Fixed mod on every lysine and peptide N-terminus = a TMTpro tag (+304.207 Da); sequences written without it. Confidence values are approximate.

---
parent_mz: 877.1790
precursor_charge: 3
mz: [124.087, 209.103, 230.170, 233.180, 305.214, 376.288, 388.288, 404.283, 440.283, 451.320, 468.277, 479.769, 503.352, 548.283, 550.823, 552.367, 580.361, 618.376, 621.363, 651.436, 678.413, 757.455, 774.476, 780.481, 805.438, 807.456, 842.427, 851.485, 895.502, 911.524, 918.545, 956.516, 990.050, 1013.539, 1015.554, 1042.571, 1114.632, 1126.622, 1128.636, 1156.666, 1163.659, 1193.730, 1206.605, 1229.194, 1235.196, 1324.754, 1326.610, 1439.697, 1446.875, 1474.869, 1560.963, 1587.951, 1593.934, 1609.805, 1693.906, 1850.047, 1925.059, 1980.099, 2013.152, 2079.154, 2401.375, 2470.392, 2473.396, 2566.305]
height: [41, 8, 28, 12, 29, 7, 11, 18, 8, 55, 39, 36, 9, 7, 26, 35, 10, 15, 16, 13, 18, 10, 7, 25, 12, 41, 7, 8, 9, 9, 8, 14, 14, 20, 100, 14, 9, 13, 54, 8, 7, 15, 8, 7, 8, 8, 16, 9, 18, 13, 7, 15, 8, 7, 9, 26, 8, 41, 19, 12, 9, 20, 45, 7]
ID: VVDRPGPPVGPVIFDEVTK [99%]
Monoisotopic mass: 2628.5136 Da
Mass error: +0.6 ppm
Share of listed intensity explained: 30%
Backbone bonds with an ion: 12 of 18
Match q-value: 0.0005
Cleavage: one end was not made by the enzyme
Ions assigned:
tag ion 305.214
a1+ 376.288
b1+ 404.283
y1+ 451.320
b2+ 503.352
y2+ 552.367
b3+ 618.376
y3+ 651.436
b4-NH3+ 757.455
b4+ 774.476
y4+ 780.481
y13++ 851.485
y5+ 895.502
b6-NH3+ 911.524
b16++ 990.050
y6+ 1042.571
a12+ 1446.875
b12+ 1474.869
b13+ 1587.951
b15+ 1850.047

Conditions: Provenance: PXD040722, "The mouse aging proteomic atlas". The origin of the sample is Mus musculus. Recorded for this sample: strain: C57BL/6J; genotype: wild type; mixed in run: ages 6, 15, 24 and 30 months. Enzymatic digestion was performed using trypsin. Acquisition instrument: Orbitrap Fusion Lumos.